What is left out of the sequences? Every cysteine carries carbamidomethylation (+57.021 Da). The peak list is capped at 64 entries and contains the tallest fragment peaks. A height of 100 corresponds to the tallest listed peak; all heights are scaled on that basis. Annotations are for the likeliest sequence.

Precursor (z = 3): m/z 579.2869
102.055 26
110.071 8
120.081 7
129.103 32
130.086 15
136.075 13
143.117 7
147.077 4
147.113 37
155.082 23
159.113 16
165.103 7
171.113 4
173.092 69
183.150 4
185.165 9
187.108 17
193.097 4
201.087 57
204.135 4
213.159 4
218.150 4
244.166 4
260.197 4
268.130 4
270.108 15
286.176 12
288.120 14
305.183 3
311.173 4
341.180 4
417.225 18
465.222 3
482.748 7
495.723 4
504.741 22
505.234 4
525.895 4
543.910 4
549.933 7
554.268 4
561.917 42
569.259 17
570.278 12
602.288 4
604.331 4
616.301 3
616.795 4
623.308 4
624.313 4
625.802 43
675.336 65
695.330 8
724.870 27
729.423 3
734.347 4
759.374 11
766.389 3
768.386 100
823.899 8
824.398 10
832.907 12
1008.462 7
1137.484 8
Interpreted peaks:
* 102.055 = E immonium
* 110.071 = H immonium
* 129.103 = y(1)-H2O
* 130.086 = y(1)-NH3
* 136.075 = Y immonium
* 147.113 = y(1)
* 159.113 = int SV-CO
* 173.092 = a(2)
* 185.165 = int VL-CO
* 187.108 = int SV
* 201.087 = b(2)
* 213.159 = int VL
* 218.150 = y(2)
* 270.108 = b(3)-H2O
* 286.176 = int SVV
* 288.120 = b(3)
* 305.183 = y(3)
* 504.741 = y(8)++
* 569.259 = y(9)++
* 616.795 = y(10)-H2O++
* 625.802 = y(10)++
* 675.336 = y(11)++
* 724.870 = y(12)++
* 759.374 = y(13)-H2O++
* 768.386 = y(13)++
* 823.899 = y(14)-H2O++
* 824.398 = y(14)-NH3++
* 832.907 = y(14)++
* 1008.462 = y(8)
Interpretation: AESVVLEHRSYCSAK
Conf.: confident
Theoretical neutral mass: 1734.8359 Da; Precursor mass error: +1.7 ppm; Share of listed intensity explained: 74%; Source protein: Chitinase domain-containing protein 1 (CHID1, Q9BWS9); Organism: Homo sapiens; Observed mass: 1734.839 Da; Order not shown by the fragments: H8-C12

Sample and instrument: Species sampled: Homo sapiens. Conditions of this sample: material: colorectal tissue, microdissected cells (FFPE); clinical group: adenoma. The peptides result from digestion with trypsin. Fragmentation type: HCD.